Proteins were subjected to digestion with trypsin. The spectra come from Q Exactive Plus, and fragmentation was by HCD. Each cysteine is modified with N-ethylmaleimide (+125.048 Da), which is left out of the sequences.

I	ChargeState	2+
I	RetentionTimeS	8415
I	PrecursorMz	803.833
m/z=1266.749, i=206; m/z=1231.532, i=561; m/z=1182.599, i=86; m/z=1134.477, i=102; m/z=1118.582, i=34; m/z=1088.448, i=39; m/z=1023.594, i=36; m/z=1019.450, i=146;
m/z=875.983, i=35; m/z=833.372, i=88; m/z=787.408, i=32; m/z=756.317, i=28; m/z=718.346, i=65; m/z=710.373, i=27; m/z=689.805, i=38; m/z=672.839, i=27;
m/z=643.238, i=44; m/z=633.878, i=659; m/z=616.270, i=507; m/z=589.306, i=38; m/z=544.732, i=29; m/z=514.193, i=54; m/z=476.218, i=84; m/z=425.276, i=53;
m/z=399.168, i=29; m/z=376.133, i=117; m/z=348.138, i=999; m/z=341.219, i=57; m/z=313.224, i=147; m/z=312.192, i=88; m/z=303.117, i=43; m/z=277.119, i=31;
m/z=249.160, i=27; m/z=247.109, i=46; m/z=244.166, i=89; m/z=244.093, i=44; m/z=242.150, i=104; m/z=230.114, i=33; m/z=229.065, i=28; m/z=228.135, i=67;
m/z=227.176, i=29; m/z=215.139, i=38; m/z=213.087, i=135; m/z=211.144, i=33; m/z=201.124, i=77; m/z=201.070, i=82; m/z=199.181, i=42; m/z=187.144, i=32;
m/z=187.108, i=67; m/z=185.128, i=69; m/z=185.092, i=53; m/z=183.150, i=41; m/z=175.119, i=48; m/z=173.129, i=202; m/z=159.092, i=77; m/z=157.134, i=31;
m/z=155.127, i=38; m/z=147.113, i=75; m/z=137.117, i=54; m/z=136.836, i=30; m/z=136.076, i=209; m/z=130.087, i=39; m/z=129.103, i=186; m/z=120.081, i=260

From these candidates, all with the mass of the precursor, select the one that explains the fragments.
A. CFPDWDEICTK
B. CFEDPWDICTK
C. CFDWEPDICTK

A
The b and y ions that match come to 11 for A, 7 for B and 7 for C.

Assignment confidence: confident, 99%
Identified fragments: 147.113 is y1 +K; 476.218 is y3 +CT; 589.306 is y4 +I; 718.346 is y5 +E; 833.372 is y6 +D; 1019.450 is y7 +W; 1134.477 is y8 +D; 1231.532 is y9 +P; 616.270 is y9²⁺; 689.805 is y10²⁺ +F; 376.133 is b2 +CF; 129.103 is y1-H2O; 130.087 is y1-NH3; 201.070 is a1; 348.138 is a2; 185.092 is int(PD-CO); 213.087 is int(PD); 399.168 is int(PDW); 514.193 is int(PDWD); 643.238 is int(PDWDE); 756.317 is int(PDWDEI); 120.081 is imm. F; 159.092 is imm. W